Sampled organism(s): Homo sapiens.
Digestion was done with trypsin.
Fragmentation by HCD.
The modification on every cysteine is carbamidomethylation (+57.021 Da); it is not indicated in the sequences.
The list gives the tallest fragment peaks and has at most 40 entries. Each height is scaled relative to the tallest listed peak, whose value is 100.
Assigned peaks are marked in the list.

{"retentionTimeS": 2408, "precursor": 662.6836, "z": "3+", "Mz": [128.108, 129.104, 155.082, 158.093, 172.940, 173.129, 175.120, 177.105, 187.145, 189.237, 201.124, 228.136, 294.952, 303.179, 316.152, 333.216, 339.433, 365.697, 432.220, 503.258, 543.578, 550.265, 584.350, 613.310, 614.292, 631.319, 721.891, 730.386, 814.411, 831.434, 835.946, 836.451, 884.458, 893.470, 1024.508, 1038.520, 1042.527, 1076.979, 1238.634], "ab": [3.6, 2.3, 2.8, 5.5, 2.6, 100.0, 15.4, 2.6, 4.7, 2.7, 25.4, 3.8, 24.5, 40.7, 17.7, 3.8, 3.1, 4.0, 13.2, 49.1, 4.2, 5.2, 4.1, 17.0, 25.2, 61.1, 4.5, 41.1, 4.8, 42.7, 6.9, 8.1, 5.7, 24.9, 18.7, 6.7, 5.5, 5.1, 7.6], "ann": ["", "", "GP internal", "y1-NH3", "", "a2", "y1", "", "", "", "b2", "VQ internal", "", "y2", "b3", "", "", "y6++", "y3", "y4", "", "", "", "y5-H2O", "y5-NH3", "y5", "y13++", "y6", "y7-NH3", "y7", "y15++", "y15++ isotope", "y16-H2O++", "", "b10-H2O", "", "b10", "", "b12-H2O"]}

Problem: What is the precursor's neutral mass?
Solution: 1985.029 Da, found by subtracting 1.00728 from the m/z and multiplying the difference by 3.

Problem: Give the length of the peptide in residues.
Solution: Peptide length = 18 residues.

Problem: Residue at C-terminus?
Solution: R (arginine).

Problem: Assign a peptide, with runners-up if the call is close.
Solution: SLDLDRGPSTLTVQAEQR [secure]

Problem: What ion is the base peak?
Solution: m/z: 173.129 | Ion: a2 | Description: the first 2 residues (SL), charge 1+, minus CO

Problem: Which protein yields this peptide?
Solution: Transmembrane protein 200A (TMEM200A, Q86VY9), residues 397 to 414.

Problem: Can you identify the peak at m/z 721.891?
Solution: Peak at m/z 721.891, assigned y13++: the last 13 residues (RGPSTLTVQAEQR), charge 2+.

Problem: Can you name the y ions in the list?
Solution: y1, y2, y3, y4, y5, y6, y7, y13 and y15.